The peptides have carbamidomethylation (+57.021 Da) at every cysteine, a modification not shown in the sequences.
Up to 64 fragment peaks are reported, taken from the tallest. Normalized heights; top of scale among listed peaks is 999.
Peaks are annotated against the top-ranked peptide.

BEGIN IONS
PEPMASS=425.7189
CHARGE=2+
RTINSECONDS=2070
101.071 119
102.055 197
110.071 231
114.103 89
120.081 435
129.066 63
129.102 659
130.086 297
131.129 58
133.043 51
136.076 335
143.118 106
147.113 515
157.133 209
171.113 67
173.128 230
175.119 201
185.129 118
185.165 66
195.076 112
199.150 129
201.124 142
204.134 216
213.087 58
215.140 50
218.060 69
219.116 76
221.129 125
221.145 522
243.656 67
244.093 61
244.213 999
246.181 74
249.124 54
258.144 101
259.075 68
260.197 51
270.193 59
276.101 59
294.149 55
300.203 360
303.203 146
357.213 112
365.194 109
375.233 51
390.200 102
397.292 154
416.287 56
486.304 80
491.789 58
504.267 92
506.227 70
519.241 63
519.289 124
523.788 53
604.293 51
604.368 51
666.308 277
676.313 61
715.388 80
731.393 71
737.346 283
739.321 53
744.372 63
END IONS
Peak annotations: 102.055 -> immonium E; 120.081 -> immonium F; 129.102 -> y1-H2O; 130.086 -> y1-NH3; 147.113 -> y1; 157.133 -> a2; 185.129 -> b2; 258.144 -> y2-H2O; 390.200 -> y3; 519.241 -> y4; 666.308 -> y5; 737.346 -> y6
Peptide: LAFENEK, 0.80 or IAFENEK, 0.15
These differ only by I and L, which have the same mass.

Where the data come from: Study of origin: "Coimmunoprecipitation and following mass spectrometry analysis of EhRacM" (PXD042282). The sample derives from Entamoeba histolytica HM-1:IMSS. Digestion was done with trypsin. Measured on Orbitrap Fusion Lumos.